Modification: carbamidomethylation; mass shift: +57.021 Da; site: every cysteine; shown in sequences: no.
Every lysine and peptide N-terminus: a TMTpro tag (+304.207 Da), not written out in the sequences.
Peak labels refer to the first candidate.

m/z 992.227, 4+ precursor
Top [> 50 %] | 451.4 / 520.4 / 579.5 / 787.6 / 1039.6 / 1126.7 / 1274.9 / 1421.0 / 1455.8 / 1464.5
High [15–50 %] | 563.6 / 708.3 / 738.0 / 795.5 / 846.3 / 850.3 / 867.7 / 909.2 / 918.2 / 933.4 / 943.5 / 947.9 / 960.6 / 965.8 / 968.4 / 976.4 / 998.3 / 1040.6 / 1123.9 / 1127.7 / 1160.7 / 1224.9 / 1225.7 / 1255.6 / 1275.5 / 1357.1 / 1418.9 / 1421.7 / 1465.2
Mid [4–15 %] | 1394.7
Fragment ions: 451.4 = y1; 579.5 = y2; 708.3 = y3; 795.5 = y4; 1039.6 = y6; 520.4 = y6^2+; 1126.7 = y7; 1255.6 = y8; 1418.9 = y9; 738.0 = b10^2+; 787.6 = b11^2+; 867.7 = b12^2+; 918.2 = b13^2+; 998.3 = b14^2+; 1160.7 = b17^2+; 1224.9 = b18^2+; 1274.9 = b19^2+; 1421.0 = b21^2+; 1464.5 = b22^2+; 1040.6 = y6 iso1; 1127.7 = y7 iso1
ID: IDDIYGDQHLVCTCPPMEVYESPFSEQK, secure, 99%
Calculated mass: 3964.8819 Da; Share of listed intensity explained: 66%; Cleavages seen: 15 of 27; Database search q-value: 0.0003; From protein: Glycine dehydrogenase (decarboxylating), mitochondrial (GLDC, P23378); Species: Homo sapiens; Precursor neutral mass: 3964.879 Da; Order taken from the database: I1-L10, P15-M17, P23-F24

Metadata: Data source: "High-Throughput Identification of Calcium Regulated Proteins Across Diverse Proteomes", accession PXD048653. This one is from Homo sapiens. Experimental condition: strain: HEK293T; material: cell lysate, soluble fraction after heating; treatment: thermal gradient 42-62 °C (PISA); fraction: 2. Digest: trypsin. Fragmentation by CID; spectra measured on Orbitrap Eclipse. Fragment m/z values are accurate only to about 0.5.